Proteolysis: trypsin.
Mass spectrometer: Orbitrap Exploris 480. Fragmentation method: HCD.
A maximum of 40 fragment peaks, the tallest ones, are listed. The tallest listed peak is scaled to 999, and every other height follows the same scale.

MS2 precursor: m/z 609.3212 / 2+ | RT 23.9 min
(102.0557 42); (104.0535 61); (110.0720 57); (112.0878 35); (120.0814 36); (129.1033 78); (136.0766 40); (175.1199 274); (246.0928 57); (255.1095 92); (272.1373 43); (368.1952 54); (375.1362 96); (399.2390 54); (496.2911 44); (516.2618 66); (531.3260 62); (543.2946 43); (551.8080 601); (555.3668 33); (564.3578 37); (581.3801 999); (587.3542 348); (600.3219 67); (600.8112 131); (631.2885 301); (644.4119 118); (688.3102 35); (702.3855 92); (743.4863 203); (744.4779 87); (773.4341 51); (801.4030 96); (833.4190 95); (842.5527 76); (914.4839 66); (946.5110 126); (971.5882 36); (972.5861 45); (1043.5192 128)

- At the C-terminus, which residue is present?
  Arginine, R.

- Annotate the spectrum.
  {"175.1199": "y1", "587.3542": "y5", "702.3855": "y6", "833.4190": "y7", "946.5110": "y8", "551.8080": "y9++", "272.1373": "b2", "516.2618": "b4", "631.2885": "b5", "688.3102": "b6", "801.4030": "b7", "914.4839": "b8", "1043.5192": "b9", "399.2390": "y3-H2O", "543.2946": "y9-NH3++", "255.1095": "b2-NH3", "368.1952": "b3-NH3", "600.3219": "parent-H2O++", "600.8112": "parent-NH3++", "102.0557": "imm E", "104.0535": "imm M", "112.0878": "imm R-NH3"}

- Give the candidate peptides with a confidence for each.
  DRLMDGILER (0.99)
Further peaks fit a co-eluting peptide: MNEVVIVSAVR/2 at m/z 608.84, with b2 246.0928, b3 375.1362, y5 531.3260, y6 644.4119, y7 743.4863, y8 842.5527, y9 971.5882